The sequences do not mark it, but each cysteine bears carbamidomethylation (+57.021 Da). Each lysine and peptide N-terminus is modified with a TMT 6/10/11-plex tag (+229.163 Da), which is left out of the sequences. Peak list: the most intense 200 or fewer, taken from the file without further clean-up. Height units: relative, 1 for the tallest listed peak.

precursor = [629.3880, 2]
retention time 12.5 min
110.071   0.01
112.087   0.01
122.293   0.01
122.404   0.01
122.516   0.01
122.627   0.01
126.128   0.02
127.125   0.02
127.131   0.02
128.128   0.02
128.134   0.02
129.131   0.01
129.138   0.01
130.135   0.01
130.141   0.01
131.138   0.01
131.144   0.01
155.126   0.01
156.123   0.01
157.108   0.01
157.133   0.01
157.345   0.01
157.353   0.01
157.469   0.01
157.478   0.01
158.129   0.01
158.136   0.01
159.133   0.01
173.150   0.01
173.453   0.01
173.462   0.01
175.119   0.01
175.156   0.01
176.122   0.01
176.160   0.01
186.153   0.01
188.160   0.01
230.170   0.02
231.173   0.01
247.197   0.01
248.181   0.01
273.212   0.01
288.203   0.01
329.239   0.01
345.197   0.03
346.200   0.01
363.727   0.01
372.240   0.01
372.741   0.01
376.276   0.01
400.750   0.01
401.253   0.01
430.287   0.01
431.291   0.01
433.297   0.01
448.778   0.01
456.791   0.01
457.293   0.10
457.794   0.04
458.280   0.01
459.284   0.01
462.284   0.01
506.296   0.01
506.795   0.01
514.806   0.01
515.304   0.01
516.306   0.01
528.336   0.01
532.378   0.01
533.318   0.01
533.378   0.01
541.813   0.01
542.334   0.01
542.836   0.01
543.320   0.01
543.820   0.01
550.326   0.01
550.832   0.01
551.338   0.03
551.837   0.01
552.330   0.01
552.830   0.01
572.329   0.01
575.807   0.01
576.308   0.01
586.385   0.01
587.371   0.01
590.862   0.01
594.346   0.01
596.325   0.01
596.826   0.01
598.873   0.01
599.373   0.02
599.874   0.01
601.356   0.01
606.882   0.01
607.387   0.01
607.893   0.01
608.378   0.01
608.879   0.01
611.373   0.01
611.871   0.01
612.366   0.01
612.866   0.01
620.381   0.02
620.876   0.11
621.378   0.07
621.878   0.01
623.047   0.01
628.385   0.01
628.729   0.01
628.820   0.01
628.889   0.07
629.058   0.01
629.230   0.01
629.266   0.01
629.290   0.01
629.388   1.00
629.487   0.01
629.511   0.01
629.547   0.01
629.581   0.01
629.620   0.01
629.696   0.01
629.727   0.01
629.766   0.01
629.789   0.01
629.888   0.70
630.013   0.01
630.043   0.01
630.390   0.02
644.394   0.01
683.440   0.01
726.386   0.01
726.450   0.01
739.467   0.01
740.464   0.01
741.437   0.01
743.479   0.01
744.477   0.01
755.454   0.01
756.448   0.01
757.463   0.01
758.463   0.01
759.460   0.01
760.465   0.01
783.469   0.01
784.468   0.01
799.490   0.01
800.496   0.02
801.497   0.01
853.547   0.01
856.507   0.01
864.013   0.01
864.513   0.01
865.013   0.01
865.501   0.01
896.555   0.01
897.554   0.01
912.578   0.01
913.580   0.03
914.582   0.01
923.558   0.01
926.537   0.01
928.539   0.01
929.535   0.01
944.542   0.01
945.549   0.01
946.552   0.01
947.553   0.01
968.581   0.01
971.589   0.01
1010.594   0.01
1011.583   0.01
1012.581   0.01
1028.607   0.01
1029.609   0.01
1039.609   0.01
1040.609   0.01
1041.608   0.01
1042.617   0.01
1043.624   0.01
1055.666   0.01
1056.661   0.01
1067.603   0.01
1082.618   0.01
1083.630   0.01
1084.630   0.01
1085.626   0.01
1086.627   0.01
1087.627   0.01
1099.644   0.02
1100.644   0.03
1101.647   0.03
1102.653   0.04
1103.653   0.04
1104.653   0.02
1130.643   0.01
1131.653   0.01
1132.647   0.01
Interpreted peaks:
175.12	y1
532.38	y2
743.48	y4
372.24	y4^2+
800.50	y5
400.75	y5^2+
913.58	y6
457.29	y6^2+
345.20	b1
458.28	b2
515.30	b3
542.33	b6^2+
157.11	y1-18
726.45	y4-17
363.73	y4-17^2+
783.47	y5-17
896.56	y6-17
448.78	y6-17^2+
594.35	b4-18
430.29	a2
620.38	p-18^2+
620.88	p-17^2+
629.39	p^2+
112.09	R-17 immonium
230.17	tag ion
126.13	tag reporter
127.13	tag reporter
127.13	tag reporter
128.13	tag reporter
128.13	tag reporter
129.13	tag reporter
129.14	tag reporter
130.14	tag reporter
130.14	tag reporter
131.14	tag reporter
131.14	tag reporter
176.12	y1 M+1
231.17	tag ion M+1
346.20	b1 M+1
372.74	y4^2+ M+1
401.25	y5^2+ M+1
431.29	a2 M+1
457.79	y6^2+ M+1
459.28	b2 M+1
516.31	b3 M+1
533.38	y2 M+1
542.84	b6^2+ M+1
621.38	p-17^2+ M+1
621.88	p-17^2+ M+2
744.48	y4 M+1
784.47	y5-17 M+1
801.50	y5 M+1
897.55	y6-17 M+1
914.58	y6 M+1
Shortlist:
1) DIGPNKR 0.99
Modifications: only the fixed ones; Elemental formula: C49[13C]8H98N14[15N]2O15; Calculated monoisotopic mass: 1256.7607 Da; Precursor error: +0.6 ppm; Bonds covered: 5 of 6; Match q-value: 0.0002; Source protein: Heat shock-related 70 kDa protein 2 (HSPA2, P54652); Species: Homo sapiens; Measured neutral mass: 1256.761 Da; Order not shown by the fragments: P4-N5

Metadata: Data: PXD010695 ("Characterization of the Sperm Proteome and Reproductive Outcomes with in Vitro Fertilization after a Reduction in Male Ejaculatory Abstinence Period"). Organism of origin: Homo sapiens. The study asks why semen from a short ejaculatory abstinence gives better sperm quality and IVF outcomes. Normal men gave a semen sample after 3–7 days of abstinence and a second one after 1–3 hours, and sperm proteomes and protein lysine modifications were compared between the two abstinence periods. Proteolytic enzyme: trypsin. Precursors were fragmented using HCD; instrument: Orbitrap Fusion.